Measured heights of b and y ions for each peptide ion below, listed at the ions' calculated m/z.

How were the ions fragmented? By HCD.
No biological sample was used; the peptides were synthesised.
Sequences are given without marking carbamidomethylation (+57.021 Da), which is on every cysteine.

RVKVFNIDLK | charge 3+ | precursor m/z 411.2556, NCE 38
147.113 <1.00> [y1+]
242.174 <0.08> [b4++]
256.177 <0.28> [b2+]
260.197 <0.88> [y2+]
315.708 <0.05> [b5++]
372.729 <0.04> [b6++]
375.224 <0.32> [y3+]
384.272 <0.80> [b3+]
429.271 <0.04> [b7++]
483.340 <0.23> [b4+]
486.785 <0.04> [b8++]
488.308 <0.11> [y4+]
630.409 <0.23> [b5+]
744.452 <0.37> [b6+]
749.419 <0.09> [y6+]
857.536 <0.02> [b7+]
972.562 <0.13> [b8+]

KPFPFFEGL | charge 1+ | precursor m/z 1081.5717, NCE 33
132.102 <0.01> [y1+]
189.123 <0.03> [y2+]
226.155 <0.17> [b2+]
318.166 <0.06> [y3+]
373.223 <0.60> [b3+]
465.234 <0.21> [y4+]
470.276 <0.10> [b4+]
612.303 <0.06> [y5+]
617.345 <0.25> [b5+]
709.356 <1.00> [y6+]
764.413 <0.26> [b6+]
856.424 <0.22> [y7+]
893.456 <0.26> [b7+]
950.477 <0.08> [b8+]
953.477 <0.18> [y8+]

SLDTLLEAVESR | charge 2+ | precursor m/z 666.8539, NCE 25
175.119 <0.03> [y1+]
201.123 <0.25> [b2+]
262.151 <0.13> [y2+]
316.150 <0.19> [b3+]
391.194 <0.22> [y3+]
402.217 <0.01> [y7++]
417.198 <0.25> [b4+]
458.759 <0.01> [y8++]
490.262 <0.21> [y4+]
509.282 <0.01> [y9++]
530.282 <0.26> [b5+]
561.299 <0.37> [y5+]
566.796 <0.02> [y10++]
623.338 <0.01> [y11++]
643.366 <0.12> [b6+]
690.342 <0.71> [y6+]
772.409 <0.06> [b7+]
803.426 <1.00> [y7+]
843.446 <0.05> [b8+]
916.510 <0.24> [y8+]
942.514 <0.03> [b9+]
1017.557 <0.15> [y9+]
1071.557 <0.01> [b10+]
1132.584 <0.31> [y10+]
1158.589 <0.01> [b11+]

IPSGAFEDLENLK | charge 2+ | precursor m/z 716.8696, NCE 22
147.113 <0.04> [y1+]
211.144 <0.08> [b2+]
260.197 <0.02> [y2+]
298.176 <0.04> [b3+]
355.198 <0.01> [b4+]
374.240 <0.04> [y3+]
426.235 <0.06> [b5+]
503.282 <0.02> [y4+]
504.256 <0.01> [y8++]
573.303 <0.02> [b6+]
611.801 <0.04> [y11++]
616.366 <0.05> [y5+]
660.328 <1.00> [y12++]
702.346 <0.02> [b7+]
731.393 <0.03> [y6+]
817.373 <0.04> [b8+]
860.436 <0.04> [y7+]
1007.504 <0.05> [y8+]
1059.499 <0.01> [b10+]
1078.542 <0.01> [y9+]
1135.563 <0.03> [y10+]
1173.542 <0.01> [b11+]
1222.595 <0.09> [y11+]
1286.626 <0.01> [b12+]
1319.648 <0.02> [y12+]

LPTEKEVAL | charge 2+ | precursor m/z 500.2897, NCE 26
132.102 <0.12> [y1+]
203.139 <0.10> [y2+]
211.144 <0.08> [b2+]
302.207 <0.01> [y3+]
312.192 <0.01> [b3+]
395.221 <0.02> [y7++]
399.224 <0.01> [b7++]
441.234 <0.01> [b4+]
443.748 <1.00> [y8++]
559.345 <0.02> [y5+]
569.329 <0.01> [b5+]
688.388 <0.04> [y6+]
698.372 <0.02> [b6+]
789.435 <0.19> [y7+]
797.440 <0.09> [b7+]
868.477 <0.10> [b8+]
886.488 <0.13> [y8+]

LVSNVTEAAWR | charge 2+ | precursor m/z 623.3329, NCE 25
175.119 <0.05> [y1+]
213.160 <0.45> [b2+]
300.192 <0.08> [b3+]
361.198 <0.09> [y2+]
414.235 <0.12> [b4+]
416.719 <0.01> [y7++]
432.235 <0.09> [y3+]
473.741 <0.01> [y8++]
503.272 <0.16> [y4+]
513.303 <0.17> [b5+]
517.257 <0.09> [y9++]
566.791 <0.04> [y10++]
632.315 <0.20> [y5+]
733.363 <0.91> [y6+]
743.393 <0.01> [b7+]
814.430 <0.02> [b8+]
832.431 <0.18> [y7+]
885.468 <0.01> [b9+]
946.474 <0.15> [y8+]
1033.506 <1.00> [y9+]
1071.547 <0.01> [b10+]
1132.575 <0.04> [y10+]

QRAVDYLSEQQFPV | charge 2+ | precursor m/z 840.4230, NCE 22
215.139 <1.00> [y2+]
285.167 <0.01> [b2+]
362.207 <0.24> [y3+]
455.272 <0.05> [b4+]
490.266 <0.02> [y4+]
531.764 <0.01> [b9++]
570.299 <0.05> [b5+]
595.794 <0.06> [b10++]
618.325 <0.03> [y5+]
659.823 <0.38> [b11++]
733.357 <0.56> [b12++]
733.363 <0.56> [b6+]
747.367 <0.01> [y6+]
781.884 <0.05> [b13++]
834.399 <0.02> [y7+]
846.447 <0.13> [b7+]
933.479 <0.04> [b8+]
947.483 <0.01> [y8+]
1062.521 <0.07> [b9+]
1110.547 <0.02> [y9+]
1190.580 <0.07> [b10+]
1225.573 <0.01> [y10+]
1318.639 <0.15> [b11+]
1465.707 <0.47> [b12+]

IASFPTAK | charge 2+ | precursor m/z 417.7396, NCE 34
147.113 <0.14> [y1+]
185.128 <0.24> [b2+]
208.629 <0.01> [y4++]
218.150 <0.20> [y2+]
272.160 <0.01> [b3+]
319.198 <0.10> [y3+]
416.250 <1.00> [y4+]
563.319 <0.14> [y5+]
650.351 <0.35> [y6+]
721.388 <0.40> [y7+]

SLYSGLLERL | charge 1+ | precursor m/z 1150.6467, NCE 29
288.203 <1.00> [y2+]
417.246 <0.08> [y3+]
508.240 <0.20> [b5+]
530.330 <0.10> [y4+]
621.324 <0.51> [b6+]
700.435 <0.14> [y6+]
734.408 <0.29> [b7+]
863.451 <0.16> [b8+]
950.531 <0.12> [y8+]
1019.552 <0.82> [b9+]

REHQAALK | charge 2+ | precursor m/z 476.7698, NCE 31
147.113 <0.82> [y1+]
260.197 <0.34> [y2+]
276.138 <0.37> [b4++]
286.151 <0.04> [b2+]
311.656 <0.93> [b5++]
331.234 <0.13> [y3+]
347.175 <1.00> [b6++]
402.271 <0.05> [y4+]
423.210 <0.16> [b3+]
551.268 <0.06> [b4+]
622.306 <0.22> [b5+]
693.343 <0.72> [b6+]
806.427 <0.64> [b7+]

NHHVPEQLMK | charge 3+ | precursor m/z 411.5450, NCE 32
147.113 <0.33> [y1+]
195.088 <0.10> [b3++]
244.622 <0.03> [b4++]
252.109 <0.55> [b2+]
278.153 <0.21> [y2+]
293.148 <0.03> [b5++]
357.670 <0.06> [b6++]
373.199 <0.41> [y6++]
389.168 <1.00> [b3+]
391.237 <0.14> [y3+]
421.699 <0.14> [b7++]
478.241 <0.02> [b8++]
488.236 <0.36> [b4+]
491.263 <0.01> [y8++]
519.296 <0.13> [y4+]
559.792 <0.01> [y9++]
585.289 <0.01> [b5+]
648.339 <0.20> [y5+]
714.332 <0.04> [b6+]
745.391 <0.29> [y6+]
842.390 <0.04> [b7+]
844.460 <0.02> [y7+]
955.474 <0.01> [b8+]

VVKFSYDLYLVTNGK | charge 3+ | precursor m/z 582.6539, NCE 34
147.113 <0.45> [y1+]
199.144 <0.10> [b2+]
204.134 <0.22> [y2+]
318.177 <0.33> [y3+]
419.225 <0.74> [y4+]
420.219 <0.10> [b7++]
518.293 <1.00> [y5+]
631.377 <0.74> [y6+]
724.403 <0.07> [b6+]
794.441 <0.39> [y7+]
839.430 <0.37> [b7+]
952.514 <0.26> [b8+]
1115.577 <0.08> [b9+]

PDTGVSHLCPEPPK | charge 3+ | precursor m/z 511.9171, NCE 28
147.113 <0.18> [y1+]
171.113 <0.08> [y3++]
213.087 <0.35> [b2+]
244.166 <0.20> [y2+]
284.160 <0.03> [y5++]
314.135 <0.07> [b3+]
341.218 <0.80> [y3+]
347.661 <0.15> [b7++]
404.203 <0.13> [b8++]
470.225 <0.11> [b5+]
484.219 <0.28> [b9++]
489.247 <0.09> [y8++]
532.763 <0.11> [y9++]
557.257 <0.05> [b6+]
567.314 <0.25> [y5+]
582.298 <0.08> [y10++]
597.266 <0.42> [b11++]
610.808 <0.23> [y11++]
645.793 <0.16> [b12++]
661.332 <1.00> [y12++]
694.315 <0.12> [b7+]
694.319 <0.12> [b13++]
718.846 <0.92> [y13++]
727.344 <0.21> [y6+]
840.428 <0.14> [y7+]
967.430 <0.08> [b9+]

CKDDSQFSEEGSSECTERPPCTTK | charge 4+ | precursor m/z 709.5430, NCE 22
367.642 <0.06> [b6++]
441.177 <0.17> [b7++]
484.693 <0.18> [b8++]
518.229 <0.01> [y13+++]
519.187 <0.01> [b4+]
537.236 <0.01> [y14+++]
545.271 <0.01> [y9++]
549.214 <0.16> [b9++]
580.251 <0.04> [y15+++]
613.735 <0.32> [b10++]
623.265 <0.06> [y16+++]
625.287 <0.04> [y10++]
642.246 <0.08> [b11++]
652.275 <0.12> [y17+++]
685.762 <0.03> [b12++]
689.808 <0.07> [y11++]
701.298 <0.13> [y18+++]
703.344 <0.05> [y6+]
733.324 <0.18> [y12++]
734.277 <0.20> [b6+]
776.840 <0.28> [y13++]
805.351 <1.00> [y14++]
869.872 <0.60> [y15++]
881.346 <0.13> [b7+]
934.393 <0.34> [y16++]
968.378 <0.06> [b8+]
977.909 <0.39> [y17++]
1051.444 <0.11> [y18++]
1097.420 <0.04> [b9+]